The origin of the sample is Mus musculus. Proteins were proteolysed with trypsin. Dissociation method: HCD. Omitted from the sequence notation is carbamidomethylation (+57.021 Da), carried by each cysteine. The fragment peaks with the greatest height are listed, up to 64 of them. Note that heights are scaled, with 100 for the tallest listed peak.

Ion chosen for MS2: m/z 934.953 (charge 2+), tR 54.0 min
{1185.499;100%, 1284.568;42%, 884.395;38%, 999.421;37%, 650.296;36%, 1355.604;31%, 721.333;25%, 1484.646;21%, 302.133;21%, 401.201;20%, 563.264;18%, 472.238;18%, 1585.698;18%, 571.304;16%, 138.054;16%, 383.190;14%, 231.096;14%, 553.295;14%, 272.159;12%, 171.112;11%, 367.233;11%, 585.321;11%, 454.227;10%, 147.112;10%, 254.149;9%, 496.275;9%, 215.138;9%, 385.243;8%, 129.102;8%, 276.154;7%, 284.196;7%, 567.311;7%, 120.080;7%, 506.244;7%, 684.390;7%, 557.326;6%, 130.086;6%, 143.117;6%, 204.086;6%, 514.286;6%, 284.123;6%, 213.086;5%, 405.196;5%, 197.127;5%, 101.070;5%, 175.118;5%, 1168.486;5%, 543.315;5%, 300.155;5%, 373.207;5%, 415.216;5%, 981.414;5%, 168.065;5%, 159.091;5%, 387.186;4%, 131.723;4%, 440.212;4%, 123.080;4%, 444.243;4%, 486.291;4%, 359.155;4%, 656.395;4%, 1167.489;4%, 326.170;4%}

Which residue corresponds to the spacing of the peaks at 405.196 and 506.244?
The residue mass of threonine (T) is 101.048, which matches the gap of 101.048.

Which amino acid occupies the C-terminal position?
That is lysine (K).

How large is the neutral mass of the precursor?
Result 1867.891 Da; calc: (m/z − 1.00728) × 2.

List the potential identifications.
IGITEAVWDYASGTEEK, near certain, 99%

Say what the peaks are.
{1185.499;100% [y10], 1284.568;42% [y11], 884.395;38% [y8], 999.421;37% [y9], 650.296;36% [y6], 1355.604;31% [y12], 721.333;25% [y7], 1484.646;21% [y13], 302.133;21% [internal TEA], 401.201;20% [internal GITE], 563.264;18% [y5], 472.238;18% [?], 1585.698;18% [y14], 571.304;16% [?], 138.054;16% [?], 383.190;14% [?], 231.096;14% [internal TE], 553.295;14% [?], 272.159;12% [internal GIT], 171.112;11% [b2], 367.233;11% [b4-H2O], 585.321;11% [b6], 454.227;10% [?], 147.112;10% [y1], 254.149;9% [internal GIT-H2O], 496.275;9% [b5-H2O], 215.138;9% [internal IT], 385.243;8% [b4], 129.102;8% [y1-H2O], 276.154;7% [y2], 284.196;7% [b3], 567.311;7% [b6-H2O], 120.080;7% [?], 506.244;7% [y4], 684.390;7% [b7], 557.326;6% [a6], 130.086;6% [y1-NH3], 143.117;6% [a2], 204.086;6% [?], 514.286;6% [b5], 284.123;6% [internal TEA-H2O], 213.086;5% [internal TE-H2O], 405.196;5% [y3], 197.127;5% [internal IT-H2O], 101.070;5% [?], 175.118;5% [?], 1168.486;5% [y10-H2O 13C], 543.315;5% [?], 300.155;5% [internal EAV], 373.207;5% [?], 415.216;5% [internal ITEA], 981.414;5% [y9-H2O], 168.065;5% [?], 159.091;5% [Imm-W], 387.186;4% [y3-H2O], 131.723;4% [?], 440.212;4% [?], 123.080;4% [?], 444.243;4% [?], 486.291;4% [a5], 359.155;4% [?], 656.395;4% [a7], 1167.489;4% [y10-H2O], 326.170;4% [?]}